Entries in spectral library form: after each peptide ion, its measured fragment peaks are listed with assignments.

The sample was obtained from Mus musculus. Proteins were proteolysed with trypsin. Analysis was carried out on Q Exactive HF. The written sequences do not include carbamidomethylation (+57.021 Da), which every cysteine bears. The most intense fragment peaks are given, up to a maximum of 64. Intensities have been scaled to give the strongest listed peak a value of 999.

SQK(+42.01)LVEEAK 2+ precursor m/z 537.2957
	84.045, 176 "immonium E-18"
	84.081, 858 "immonium K-17"
	86.097, 426 "immonium L/I"
	105.066, 435
	110.072, 198
	120.081, 670
	126.092, 999 "immonium K(ac)-17"
	129.102, 338 "y1-18"
	130.086, 184 "y1-17"
	140.107, 908
	147.113, 233 "y1"
	149.045, 223
	155.717, 72
	167.056, 137
	173.092, 88
	175.119, 129
	181.061, 135
	195.087, 101
	204.134, 328
	212.881, 340
	215.140, 111
	216.098, 310 "b2"
	218.150, 264 "y2"
	221.128, 482
	240.097, 104
	256.166, 119
	256.202, 123
	268.165, 164
	281.051, 203
	299.062, 440
	300.061, 548
	313.187, 124
	329.182, 116 "y3-18"
	333.158, 169
	341.193, 359
	343.675, 187
	347.192, 139 "y3"
	360.028, 88
	386.203, 215 "b3"
	391.223, 145
	416.035, 198
	452.226, 99
	464.753, 139
	465.255, 159
	466.307, 75
	469.249, 85
	474.274, 85
	476.237, 242 "y4"
	515.275, 105
	526.541, 137
	562.276, 103
	575.302, 343 "y5"
	579.301, 179
	580.285, 319
	597.316, 144
	686.353, 451
	688.390, 393 "y6"
	703.336, 96
	704.337, 214
	721.807, 94
	781.434, 277
	787.397, 105
	817.417, 160
	858.492, 294 "y7"
Probability correct: 99%

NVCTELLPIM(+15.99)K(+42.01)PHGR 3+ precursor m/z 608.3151
	126.092, 216 "immonium K(ac)-17"
	127.086, 237
	129.102, 137
	133.043, 128 "immonium C(cam)"
	133.086, 305
	136.076, 999
	141.054, 93
	141.102, 226
	147.113, 177
	169.097, 213
	175.119, 120 "y1"
	177.111, 111
	181.098, 689
	183.149, 145
	186.124, 911 "a2"
	187.143, 153
	201.124, 87
	209.783, 83
	214.117, 133 "b2"
	215.139, 184
	231.097, 231
	232.142, 96 "y2"
	233.714, 80
	243.134, 92
	246.127, 168
	249.159, 90
	262.084, 117
	274.121, 105
	296.105, 153
	304.149, 154
	307.075, 115
	324.101, 566
	332.192, 376
	334.176, 128
	344.181, 237 "TEL internal"
	346.176, 108
	373.116, 193 "CTE-18 internal"
	391.127, 349 "CTE internal"
	445.279, 211
	449.237, 80
	465.269, 180 "y8-64^2"
	466.251, 501 "y4"
	497.266, 492 "y8^2"
	504.208, 129 "CTEL internal"
	516.312, 293
	553.809, 147 "y9^2"
	615.378, 234
	636.356, 195 "y5"
	682.352, 95
	710.899, 86
	719.395, 130 "y6-64"
	778.442, 470
	783.395, 197 "y6"
	822.426, 101
	891.529, 389
	929.531, 721 "y8-64"
	955.785, 103
	965.050, 93
	993.535, 691 "y8"
	1110.755, 107
	1526.649, 88
	1821.514, 88
Probability correct: 99%